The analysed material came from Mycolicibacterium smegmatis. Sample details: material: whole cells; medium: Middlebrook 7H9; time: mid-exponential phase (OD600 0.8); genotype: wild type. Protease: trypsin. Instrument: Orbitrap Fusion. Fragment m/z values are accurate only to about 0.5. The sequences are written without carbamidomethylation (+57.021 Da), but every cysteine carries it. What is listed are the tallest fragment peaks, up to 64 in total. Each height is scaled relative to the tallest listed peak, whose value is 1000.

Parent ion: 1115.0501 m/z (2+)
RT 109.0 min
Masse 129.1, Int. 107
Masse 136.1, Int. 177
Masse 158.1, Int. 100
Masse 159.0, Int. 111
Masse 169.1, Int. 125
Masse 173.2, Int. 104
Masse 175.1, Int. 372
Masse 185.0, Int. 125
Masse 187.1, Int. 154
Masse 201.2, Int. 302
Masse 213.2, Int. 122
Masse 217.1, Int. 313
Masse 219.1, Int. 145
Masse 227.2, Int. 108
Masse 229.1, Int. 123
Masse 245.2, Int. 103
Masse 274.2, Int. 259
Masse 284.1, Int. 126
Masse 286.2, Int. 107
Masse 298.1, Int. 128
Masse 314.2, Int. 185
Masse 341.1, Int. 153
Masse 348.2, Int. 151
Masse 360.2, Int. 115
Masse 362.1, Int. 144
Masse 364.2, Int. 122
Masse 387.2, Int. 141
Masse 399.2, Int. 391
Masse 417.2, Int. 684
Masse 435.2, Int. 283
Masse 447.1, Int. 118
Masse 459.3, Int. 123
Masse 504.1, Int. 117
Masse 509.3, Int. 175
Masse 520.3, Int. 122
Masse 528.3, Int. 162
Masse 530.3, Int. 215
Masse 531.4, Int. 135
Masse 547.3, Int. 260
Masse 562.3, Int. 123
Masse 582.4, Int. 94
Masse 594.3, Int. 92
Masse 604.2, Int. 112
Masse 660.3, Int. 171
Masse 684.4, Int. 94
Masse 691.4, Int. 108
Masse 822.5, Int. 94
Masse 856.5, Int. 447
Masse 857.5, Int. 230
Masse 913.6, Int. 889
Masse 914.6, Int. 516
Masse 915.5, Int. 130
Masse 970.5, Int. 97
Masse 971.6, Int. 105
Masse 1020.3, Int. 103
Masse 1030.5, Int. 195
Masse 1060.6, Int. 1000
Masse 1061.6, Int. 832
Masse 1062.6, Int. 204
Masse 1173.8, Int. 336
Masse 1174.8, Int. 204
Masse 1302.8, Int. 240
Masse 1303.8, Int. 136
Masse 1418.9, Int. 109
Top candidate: TDMSIYTDEIFGPVLCIVR (0.99)
Modified residues: only the fixed ones; Monoisotopic mass: 2228.0857 Da; Precursor mass error: -0.0 ppm; Explained intensity: 58%; Order not shown by the fragments: T1-D2, I5-D8, P13-V14
What each peak is:
  1060.6 y9
  913.6 y8
  1061.6 y9 M+1
  417.2 b4-H2O
  914.6 y8 M+1
  856.5 y7
  175.1 y1
  1173.8 y10
  217.1 b2
  435.2 b4
  547.3 y4
  274.2 y2
  1302.8 y11
  857.5 y7 M+1
  530.3 b5-H2O or y4-NH3
  1174.8 y10 M+1
  136.1 Y immonium
  660.3 y5
  348.2 b3
  387.2 y3
  1303.8 y11 M+1
  520.3 a5